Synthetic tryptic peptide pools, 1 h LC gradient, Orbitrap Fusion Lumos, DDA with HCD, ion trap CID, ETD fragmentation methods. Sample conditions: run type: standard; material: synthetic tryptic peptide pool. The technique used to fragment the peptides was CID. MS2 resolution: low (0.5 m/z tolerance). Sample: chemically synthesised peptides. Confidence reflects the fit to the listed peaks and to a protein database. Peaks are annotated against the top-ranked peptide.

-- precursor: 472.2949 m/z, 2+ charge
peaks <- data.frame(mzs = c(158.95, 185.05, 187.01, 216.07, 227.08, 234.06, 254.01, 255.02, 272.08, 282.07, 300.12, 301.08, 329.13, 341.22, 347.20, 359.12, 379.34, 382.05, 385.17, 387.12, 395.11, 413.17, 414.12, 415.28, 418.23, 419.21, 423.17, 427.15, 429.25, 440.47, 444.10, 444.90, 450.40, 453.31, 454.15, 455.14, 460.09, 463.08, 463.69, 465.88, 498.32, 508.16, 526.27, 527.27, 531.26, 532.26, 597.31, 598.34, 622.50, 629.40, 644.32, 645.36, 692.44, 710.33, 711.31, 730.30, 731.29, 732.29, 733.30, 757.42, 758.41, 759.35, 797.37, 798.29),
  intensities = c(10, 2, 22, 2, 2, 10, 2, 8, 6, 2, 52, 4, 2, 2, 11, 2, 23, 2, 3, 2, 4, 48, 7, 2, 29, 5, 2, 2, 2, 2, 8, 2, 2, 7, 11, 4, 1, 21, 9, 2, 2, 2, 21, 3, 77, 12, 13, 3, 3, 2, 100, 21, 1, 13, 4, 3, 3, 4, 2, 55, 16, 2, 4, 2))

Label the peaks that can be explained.
158.95 (a_2) | 187.01 (b_2) | 234.06 (y_2) | 272.08 (a_3) | 282.07 (b_3-H2O) | 300.12 (b_3) | 347.20 (y_3) | 379.34 (y_7++) | 385.17 (a_4) | 395.11 (b_4-H2O) | 413.17 (b_4) | 414.12 (b_4 isotope) | 418.23 (y_4) | 419.21 (y_4 isotope) | 463.08 (precursor-H2O++) | 498.32 (a_5) | 508.16 (b_5-H2O) | 526.27 (b_5) | 527.27 (b_5 isotope) | 531.26 (y_5) | 532.26 (y_5 isotope) | 597.31 (b_6) | 598.34 (b_6 isotope) | 644.32 (y_6) | 645.36 (y_6 isotope) | 710.33 (b_7) | 711.31 (b_7 isotope) | 757.42 (y_7) | 758.41 (y_7 isotope) | 797.37 (b_8) | 798.29 (b_8 isotope)

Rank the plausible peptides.
DALLLAISK
Reliability: 99%

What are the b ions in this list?
b2, b3, b4, b5, b6, b7 and b8.

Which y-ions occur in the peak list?
y2, y3, y4, y5, y6 and y7.

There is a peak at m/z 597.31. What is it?
At m/z 597.31: b_6, corresponding to the first 6 residues (DALLLA), charge 1+.